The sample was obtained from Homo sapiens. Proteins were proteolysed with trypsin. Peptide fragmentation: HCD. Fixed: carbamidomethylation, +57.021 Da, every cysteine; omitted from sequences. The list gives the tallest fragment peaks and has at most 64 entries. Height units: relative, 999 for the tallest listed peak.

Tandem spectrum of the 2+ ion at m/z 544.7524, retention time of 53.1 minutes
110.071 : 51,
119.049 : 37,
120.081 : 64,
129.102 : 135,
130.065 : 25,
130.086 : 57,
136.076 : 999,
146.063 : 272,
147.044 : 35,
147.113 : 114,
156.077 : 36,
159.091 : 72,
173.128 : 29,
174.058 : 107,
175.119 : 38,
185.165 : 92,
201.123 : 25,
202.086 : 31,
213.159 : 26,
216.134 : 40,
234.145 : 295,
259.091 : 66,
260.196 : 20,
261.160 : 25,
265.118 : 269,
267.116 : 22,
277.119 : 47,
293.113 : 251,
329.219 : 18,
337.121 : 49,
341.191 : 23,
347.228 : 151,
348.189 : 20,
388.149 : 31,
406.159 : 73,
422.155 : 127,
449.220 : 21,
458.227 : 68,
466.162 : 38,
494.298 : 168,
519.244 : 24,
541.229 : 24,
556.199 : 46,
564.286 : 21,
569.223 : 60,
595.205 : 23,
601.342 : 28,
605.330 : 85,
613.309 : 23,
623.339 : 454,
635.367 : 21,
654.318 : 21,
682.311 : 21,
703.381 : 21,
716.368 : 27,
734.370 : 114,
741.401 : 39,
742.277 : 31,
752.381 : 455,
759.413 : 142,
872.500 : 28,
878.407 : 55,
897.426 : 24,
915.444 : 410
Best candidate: [+42.0106]-MYEEFLSK (99%)
Calculated mass: 1087.4896 Da
Precursor error: +0.6 ppm
Intensity explained: 83%
Bond coverage: 7 of 7
Neutral mass: 1087.490 Da
Assigned peaks: [(147.113, "y1"), (234.145, "y2"), (347.228, "y3"), (494.298, "y4"), (623.339, "y5"), (752.381, "y6"), (915.444, "y7"), (458.227, "y7^2"), (174.058, "b1"), (337.121, "b2"), (466.162, "b3"), (595.205, "b4"), (742.277, "b5"), (129.102, "y1-18"), (130.086, "y1-17"), (216.134, "y2-18"), (329.219, "y3-18"), (605.330, "y5-18"), (734.370, "y6-18"), (449.220, "y7-18^2"), (146.063, "a1"), (173.128, "internal-LS-28"), (201.123, "internal-LS"), (259.091, "internal-EE"), (261.160, "internal-FL"), (265.118, "internal-YE-28"), (277.119, "internal-EF"), (293.113, "internal-YE"), (348.189, "internal-FLS"), (388.149, "internal-EEF-18"), (406.159, "internal-EEF"), (422.155, "internal-YEE"), (519.244, "internal-EEFL"), (569.223, "internal-YEEF"), (120.081, "F immonium"), (136.076, "Y immonium")]